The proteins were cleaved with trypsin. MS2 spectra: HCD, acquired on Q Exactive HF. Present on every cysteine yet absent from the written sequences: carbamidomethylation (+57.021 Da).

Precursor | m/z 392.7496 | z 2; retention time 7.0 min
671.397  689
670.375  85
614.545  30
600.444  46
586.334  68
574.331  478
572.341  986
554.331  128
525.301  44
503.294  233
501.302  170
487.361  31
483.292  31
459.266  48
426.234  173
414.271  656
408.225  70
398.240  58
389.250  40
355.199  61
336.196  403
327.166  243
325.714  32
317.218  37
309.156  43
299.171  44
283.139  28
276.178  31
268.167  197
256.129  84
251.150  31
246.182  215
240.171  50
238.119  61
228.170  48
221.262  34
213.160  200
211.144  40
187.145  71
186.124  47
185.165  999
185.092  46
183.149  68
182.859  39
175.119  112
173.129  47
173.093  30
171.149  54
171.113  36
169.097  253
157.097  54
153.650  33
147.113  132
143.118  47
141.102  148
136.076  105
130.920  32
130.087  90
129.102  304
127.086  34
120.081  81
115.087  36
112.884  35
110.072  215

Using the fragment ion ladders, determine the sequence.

The precursor, m/z 392.7496 with charge state 2+, has neutral mass 783.485 Da.

The y series goes from the C-terminus, and its starting value is water plus a proton (19.018):
y1 147.113: +128.095 = K
y2 246.182: +99.069 = V
y3 317.218: +71.036 = A
y4 414.271: +97.053 = P
y5 501.302: +87.031 = S
y6 572.341: +71.039 = A
From the end of the y ladder to the whole peptide (MH+): 212.15 = a gap that may be L/I + V (this step gives no order)

Combined: [212.15]ASPAVK. These steps give only the mass of each gap.

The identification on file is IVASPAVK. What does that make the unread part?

Gap 212.15 -> IV (212.152)
Total: 783.485 Da calculated, 783.485 Da from the precursor.

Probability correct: 99%
Fragment annotation: 129.10 is y1-H2O; 130.09 is y1-NH3; 141.10 is PA-CO internal; 143.12 is VA-CO internal; 147.11 is y1; 157.10 is SP-CO internal; 169.10 is PA internal; 171.11 is VA internal; 185.09 is SP internal; 185.17 is a2; 213.16 is b2; 228.17 is y2-H2O; 238.12 is ASP-H2O internal; 246.18 is y2; 256.13 is ASP internal; 268.17 is PAV internal; 317.22 is y3; 327.17 is ASPA internal; 355.20 is VASP internal; 414.27 is y4; 483.29 is y5-H2O; 501.30 is y5; 554.33 is y6-H2O; 572.34 is y6